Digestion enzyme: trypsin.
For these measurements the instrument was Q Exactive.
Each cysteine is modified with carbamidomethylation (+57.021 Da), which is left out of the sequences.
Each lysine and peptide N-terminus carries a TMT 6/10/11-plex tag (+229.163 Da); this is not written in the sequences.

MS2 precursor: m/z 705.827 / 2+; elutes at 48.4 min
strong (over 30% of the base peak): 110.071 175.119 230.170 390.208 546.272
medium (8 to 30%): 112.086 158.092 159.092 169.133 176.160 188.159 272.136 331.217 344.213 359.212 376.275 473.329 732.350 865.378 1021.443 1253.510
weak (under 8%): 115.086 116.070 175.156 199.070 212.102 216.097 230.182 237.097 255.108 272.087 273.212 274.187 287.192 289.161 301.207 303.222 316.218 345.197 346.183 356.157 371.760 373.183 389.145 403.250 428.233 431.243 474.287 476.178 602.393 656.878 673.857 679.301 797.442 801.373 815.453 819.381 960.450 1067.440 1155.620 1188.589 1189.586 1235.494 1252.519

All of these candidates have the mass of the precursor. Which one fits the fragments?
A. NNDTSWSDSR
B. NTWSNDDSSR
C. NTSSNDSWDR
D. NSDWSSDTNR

NSDWSSDTNR (D). Match counts for b and y ions: 3 for A, 3 for B, 3 for C and 12 for D.

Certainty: confident
Ion assignments:
y1+	175.119
y2+	289.161
y3+	390.208
y6+	679.301
y7+	865.378
y9+	1067.440
b1+	344.213
b2+	431.243
b3+	546.272
b4+	732.350
b5+	819.381
b7+	1021.443
y1-NH3+	158.092
y2-NH3+	272.136
y3-NH3+	373.183
b5-H2O+	801.373
a1+	316.218
a2+	403.250
SDW internal	389.145
SDWS internal	476.178
immonium R-NH3	112.086
immonium W	159.092
cleaved tag	230.170